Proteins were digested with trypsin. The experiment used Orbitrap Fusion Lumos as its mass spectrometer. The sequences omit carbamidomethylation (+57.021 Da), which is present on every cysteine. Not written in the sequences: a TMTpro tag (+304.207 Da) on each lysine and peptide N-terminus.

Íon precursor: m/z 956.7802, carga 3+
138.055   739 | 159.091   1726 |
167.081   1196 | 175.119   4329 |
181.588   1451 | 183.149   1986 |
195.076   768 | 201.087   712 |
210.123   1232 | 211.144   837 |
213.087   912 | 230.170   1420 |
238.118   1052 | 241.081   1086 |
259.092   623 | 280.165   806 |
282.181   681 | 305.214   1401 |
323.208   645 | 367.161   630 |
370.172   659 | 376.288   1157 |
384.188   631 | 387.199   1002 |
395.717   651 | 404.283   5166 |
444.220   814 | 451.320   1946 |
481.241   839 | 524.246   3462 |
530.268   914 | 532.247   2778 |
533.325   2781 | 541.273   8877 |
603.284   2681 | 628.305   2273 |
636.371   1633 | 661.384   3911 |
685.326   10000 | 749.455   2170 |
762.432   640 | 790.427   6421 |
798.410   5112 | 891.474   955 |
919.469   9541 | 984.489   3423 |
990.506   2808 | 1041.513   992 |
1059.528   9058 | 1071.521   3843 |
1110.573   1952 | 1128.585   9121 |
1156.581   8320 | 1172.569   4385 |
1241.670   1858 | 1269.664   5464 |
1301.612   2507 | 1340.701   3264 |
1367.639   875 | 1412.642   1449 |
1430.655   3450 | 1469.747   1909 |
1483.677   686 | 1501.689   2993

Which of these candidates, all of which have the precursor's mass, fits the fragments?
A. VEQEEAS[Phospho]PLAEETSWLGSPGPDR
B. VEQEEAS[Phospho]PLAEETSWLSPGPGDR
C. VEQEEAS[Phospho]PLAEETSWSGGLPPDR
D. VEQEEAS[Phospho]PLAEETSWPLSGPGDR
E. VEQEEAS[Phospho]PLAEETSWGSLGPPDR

A; VEQEEAS[Phospho]PLAEETSWLGSPGPDR. The b and y ions that match come to 20 for A, 17 for B, 16 for C, 16 for D and 17 for E.

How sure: 0.99
What each peak is:
Imm-W: 159.091
y1: 175.119
int(PL-CO): 183.149
int(EA): 201.087
int(PL): 211.144
int(PD): 213.087
int(EE-H2O): 241.081
int(EE): 259.092
int(PLA): 282.181
whole tag: 305.214
int(PGPD): 367.161
y3-NH3: 370.172
a1: 376.288
y3: 387.199
b1: 404.283
y4: 444.220
y5-NH3: 524.246
b2: 533.325
y5: 541.273
y6: 628.305
b3: 661.384
y7: 685.326
a4: 762.432
b4: 790.427
y8: 798.410
a5: 891.474
b5: 919.469
y9: 984.489
b6: 990.506
b7-H3PO4: 1059.528
y10: 1071.521
b8-H3PO4: 1156.581
y11: 1172.569
b9-H3PO4: 1269.664
y12: 1301.612
b10-H3PO4: 1340.701
b9: 1367.639
y13-H2O: 1412.642
y13: 1430.655
b11-H3PO4: 1469.747
y14-H2O: 1483.677
y14: 1501.689